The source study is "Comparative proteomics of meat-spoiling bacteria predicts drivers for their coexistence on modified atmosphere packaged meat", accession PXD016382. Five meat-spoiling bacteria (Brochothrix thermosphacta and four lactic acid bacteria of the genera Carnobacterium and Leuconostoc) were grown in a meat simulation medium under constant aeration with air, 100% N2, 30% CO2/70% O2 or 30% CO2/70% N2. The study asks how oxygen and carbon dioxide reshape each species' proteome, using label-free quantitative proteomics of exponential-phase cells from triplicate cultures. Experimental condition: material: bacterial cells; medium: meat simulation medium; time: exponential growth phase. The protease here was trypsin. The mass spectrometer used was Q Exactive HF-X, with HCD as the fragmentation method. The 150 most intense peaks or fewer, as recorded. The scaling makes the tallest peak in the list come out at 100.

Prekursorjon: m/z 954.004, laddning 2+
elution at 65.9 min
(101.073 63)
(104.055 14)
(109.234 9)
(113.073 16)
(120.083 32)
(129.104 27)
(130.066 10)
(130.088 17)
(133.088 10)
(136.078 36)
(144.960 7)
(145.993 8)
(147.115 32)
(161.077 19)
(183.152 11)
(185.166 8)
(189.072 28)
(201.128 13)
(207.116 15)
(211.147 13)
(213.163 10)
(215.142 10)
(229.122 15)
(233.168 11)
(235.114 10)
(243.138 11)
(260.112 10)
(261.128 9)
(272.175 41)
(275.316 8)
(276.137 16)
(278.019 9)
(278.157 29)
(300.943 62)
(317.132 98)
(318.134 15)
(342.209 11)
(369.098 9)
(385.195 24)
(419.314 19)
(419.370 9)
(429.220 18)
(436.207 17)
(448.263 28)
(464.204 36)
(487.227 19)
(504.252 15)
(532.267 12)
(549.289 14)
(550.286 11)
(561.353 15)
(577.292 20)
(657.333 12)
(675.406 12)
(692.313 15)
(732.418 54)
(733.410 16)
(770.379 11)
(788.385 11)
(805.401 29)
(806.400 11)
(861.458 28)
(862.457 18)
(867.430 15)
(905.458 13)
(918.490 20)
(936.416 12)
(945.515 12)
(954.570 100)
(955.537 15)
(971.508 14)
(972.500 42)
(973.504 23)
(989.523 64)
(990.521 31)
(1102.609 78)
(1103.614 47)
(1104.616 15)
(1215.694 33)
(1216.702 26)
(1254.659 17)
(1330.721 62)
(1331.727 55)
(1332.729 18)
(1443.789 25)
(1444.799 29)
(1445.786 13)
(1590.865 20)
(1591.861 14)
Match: GMQFLDLIQEGNLGLMK
Reliability: medium, 70%
Competing matches: GMQFLDLIQEGNIGLMK, very low, 30%
Matched peaks (first sequence):
ion	m/z
imm. Q	101.073
imm. M	104.055
imm. F	120.083
y1-H2O	129.104
y1-NH3	130.088
y1	147.115
a2	161.077
b2	189.072
int. LD-CO	201.128
int. LD	229.122
int. MQ	260.112
y2-NH3	261.128
int. QF	276.137
y2	278.157
b3	317.132
b3 isotope	318.134
int. LDL	342.209
a4	436.207
y4	448.263
b4	464.204
int. QFLD	504.252
a5	549.289
y5	561.353
b5	577.292
b6	692.313
y7	732.418
b7-NH3	788.385
b7	805.401
b7 isotope	806.400
y8	861.458
y8 isotope	862.457
b8	918.490
y9-H2O	971.508
y9-NH3	972.500
y9-NH3 isotope	973.504
y9	989.523
y9 isotope	990.521
y10	1102.609
y10 isotope	1103.614
y10 2nd isotope	1104.616
y11	1215.694
y11 isotope	1216.702
y12	1330.721
y12 isotope	1331.727
y12 2nd isotope	1332.729
y14	1590.865
y14 isotope	1591.861